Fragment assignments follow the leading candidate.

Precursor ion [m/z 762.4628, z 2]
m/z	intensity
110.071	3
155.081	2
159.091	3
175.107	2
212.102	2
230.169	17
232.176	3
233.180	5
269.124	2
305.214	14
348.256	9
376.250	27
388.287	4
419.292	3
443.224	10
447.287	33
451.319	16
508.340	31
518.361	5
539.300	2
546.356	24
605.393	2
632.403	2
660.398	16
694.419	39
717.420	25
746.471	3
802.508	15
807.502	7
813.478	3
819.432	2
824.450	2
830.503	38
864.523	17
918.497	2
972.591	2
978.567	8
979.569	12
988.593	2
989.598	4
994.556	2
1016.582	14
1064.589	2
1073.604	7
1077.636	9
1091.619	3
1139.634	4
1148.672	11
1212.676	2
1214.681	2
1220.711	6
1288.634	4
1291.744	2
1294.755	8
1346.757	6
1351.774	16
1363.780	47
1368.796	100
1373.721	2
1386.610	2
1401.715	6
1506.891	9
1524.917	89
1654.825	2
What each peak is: 451.319 is y1, 508.340 is y2, 694.419 is y3, 807.502 is y4, 864.523 is y5, 978.567 is y6, 1077.636 is y7, 1148.672 is y8, 376.250 is b1, 447.287 is b2, 546.356 is b3, 660.398 is b4, 717.420 is b5, 830.503 is b6, 1016.582 is b7, 1073.604 is b8, 813.478 is b6-NH3, 348.256 is a1, 419.292 is a2, 518.361 is a3, 632.403 is a4, 802.508 is a6, 988.593 is a7, 159.091 is imm(W), 305.214 is intact tag
Possible identities: {"[+304.2071]-AAVNGLWGK[+304.2071]": "very strong"}
Elemental formula: C58[13C]14H116N14[15N]4O17 | Error: -0.4 ppm | Explained intensity: 49% | Observed mass: 1522.911 Da | Stretches of unproven order: none

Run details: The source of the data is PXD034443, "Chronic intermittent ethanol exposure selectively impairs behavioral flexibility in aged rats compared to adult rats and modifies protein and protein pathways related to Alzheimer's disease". The sample originates from Rattus norvegicus. Recorded for this sample: material: hippocampus; time: aged (70 weeks old at start); extract: phosphopeptide enrichment; tmt mix: ethanol gavage and water gavage rats; fraction: 4. The enzyme used for digestion was trypsin. Analysis was carried out on Q Exactive HF.